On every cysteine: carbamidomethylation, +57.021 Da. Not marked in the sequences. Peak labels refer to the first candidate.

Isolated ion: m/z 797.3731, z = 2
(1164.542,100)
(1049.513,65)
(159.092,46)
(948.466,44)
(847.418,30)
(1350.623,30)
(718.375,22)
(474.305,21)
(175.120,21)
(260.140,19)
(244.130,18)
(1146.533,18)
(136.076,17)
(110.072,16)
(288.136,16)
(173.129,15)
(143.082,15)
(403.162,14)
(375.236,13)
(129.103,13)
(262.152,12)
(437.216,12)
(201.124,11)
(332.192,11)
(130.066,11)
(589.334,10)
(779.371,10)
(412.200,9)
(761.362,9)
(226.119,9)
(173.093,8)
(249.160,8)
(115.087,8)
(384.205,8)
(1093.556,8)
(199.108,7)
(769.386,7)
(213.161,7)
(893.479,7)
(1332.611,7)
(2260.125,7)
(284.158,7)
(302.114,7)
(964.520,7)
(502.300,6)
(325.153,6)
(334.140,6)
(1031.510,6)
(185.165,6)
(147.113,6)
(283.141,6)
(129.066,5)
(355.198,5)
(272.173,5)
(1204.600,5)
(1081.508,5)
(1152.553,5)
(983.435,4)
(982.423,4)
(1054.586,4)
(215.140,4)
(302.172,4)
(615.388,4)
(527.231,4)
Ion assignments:
a2: 115.09
b2: 143.08
Imm-W: 159.09
int AT: 173.09
int LS-CO: 173.13
y1: 175.12
int VL-CO: 185.17
int LS: 201.12
int VL: 213.16
b3-H2O: 226.12
b3: 244.13
int TW-CO: 260.14
y2: 262.15
int TW: 288.14
int WD: 302.11
y3: 375.24
int TWD: 403.16
b4-H2O: 412.20
y4: 474.31
b5-H2O: 527.23
y5: 589.33
y6: 718.38
y7: 847.42
y8: 948.47
y9-H2O: 1031.51
y9: 1049.51
y10-H2O: 1146.53
y10: 1164.54
b12: 1332.61
y11: 1350.62
Proposed peptide: AATWDTTEEDVLSR (prob. 99%)
Mods: none
Chemical formula: C67H104N18O27
Theoretical neutral mass: 1592.7318 Da
Intensity explained: 71%
Backbone bonds with an ion: 12 of 13
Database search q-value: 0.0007
Protein: Ketoacyl reductase (actIII1, A0ABY3YSU2)
Protein positions: 205-218
Protein's organism: Streptomyces rimosus
Precursor neutral mass: 1592.732 Da
Cleavage: one end was not made by the enzyme
Order taken from the database: none

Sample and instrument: The sample under study is from Streptomyces rimosus subsp. rimosus. Sample conditions: material: cells. Digest: trypsin. Instrument of acquisition: Q Exactive HF. Where isotope peaks gave a fragment's charge, it was converted to its singly charged m/z.